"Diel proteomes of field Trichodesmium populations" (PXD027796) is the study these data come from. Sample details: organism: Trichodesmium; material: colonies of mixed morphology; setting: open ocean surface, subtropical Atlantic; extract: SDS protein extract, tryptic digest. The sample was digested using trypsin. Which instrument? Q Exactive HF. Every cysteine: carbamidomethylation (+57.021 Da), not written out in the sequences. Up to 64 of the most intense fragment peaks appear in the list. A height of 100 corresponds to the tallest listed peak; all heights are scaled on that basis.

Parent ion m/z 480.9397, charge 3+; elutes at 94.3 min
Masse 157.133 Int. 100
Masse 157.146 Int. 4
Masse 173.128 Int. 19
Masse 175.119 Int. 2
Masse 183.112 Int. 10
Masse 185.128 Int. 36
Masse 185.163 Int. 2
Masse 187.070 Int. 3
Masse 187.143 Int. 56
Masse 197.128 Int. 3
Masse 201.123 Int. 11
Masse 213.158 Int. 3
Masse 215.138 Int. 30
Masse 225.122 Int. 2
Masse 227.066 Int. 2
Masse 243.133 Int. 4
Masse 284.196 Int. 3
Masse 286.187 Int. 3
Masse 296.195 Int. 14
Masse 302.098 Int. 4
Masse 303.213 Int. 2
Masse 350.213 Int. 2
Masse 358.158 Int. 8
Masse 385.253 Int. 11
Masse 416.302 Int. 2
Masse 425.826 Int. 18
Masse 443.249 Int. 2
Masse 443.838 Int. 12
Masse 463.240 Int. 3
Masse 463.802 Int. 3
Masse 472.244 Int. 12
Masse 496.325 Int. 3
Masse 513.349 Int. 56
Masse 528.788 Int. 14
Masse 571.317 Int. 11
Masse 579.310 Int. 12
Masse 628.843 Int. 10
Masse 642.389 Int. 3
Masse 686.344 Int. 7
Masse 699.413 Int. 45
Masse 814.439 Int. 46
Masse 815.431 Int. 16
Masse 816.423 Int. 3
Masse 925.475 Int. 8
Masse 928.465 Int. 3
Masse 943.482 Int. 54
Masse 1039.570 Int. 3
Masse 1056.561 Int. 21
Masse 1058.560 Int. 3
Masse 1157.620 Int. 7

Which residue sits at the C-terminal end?
The residue is lysine (K).

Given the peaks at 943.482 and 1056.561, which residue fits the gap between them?
Between the peaks lies a gap of 113.079, matching leucine or isoleucine (L/I), for which the residue mass is 113.084.

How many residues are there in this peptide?
The peptide is 13 residues long.

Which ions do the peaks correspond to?
303.213 = y2 +RK, 416.302 = y3 +I, 513.349 = y4 +P, 642.389 = y5 +E, 699.413 = y6 +G, 350.213 = y6(2+), 814.439 = y7 +D, 943.482 = y8 +E, 472.244 = y8(2+), 1056.561 = y9 +L, 528.788 = y9(2+), 1157.620 = y10 +T, 579.310 = y10(2+), 628.843 = y11(2+) +V, 185.128 = b2 +AI, 284.196 = b3 +V, 928.465 = b9, 286.187 = y2-NH3, 496.325 = y4-NH3, 925.475 = y8-H2O, 463.240 = y8-H2O(2+), 157.133 = a2, 173.128 = int(VT-CO), 183.112 = int(VT-H2O), 185.163 = int(IV-CO), 187.070 = int(GE), 187.143 = int(TL-CO), 197.128 = int(TL-H2O), 201.123 = int(VT), 213.158 = int(IV), 215.138 = int(TL), 225.122 = int(LE-H2O), 243.133 = int(LE), 302.098 = int(EDG), 358.158 = int(LED), 443.249 = int(VTLE)

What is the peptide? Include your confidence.
AIVTLEDGEPIRK, probability 0.99

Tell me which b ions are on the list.
b2, b3 and b9.

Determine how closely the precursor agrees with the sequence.
Theoretical m/z = 480.9401, thus error = -0.8 ppm.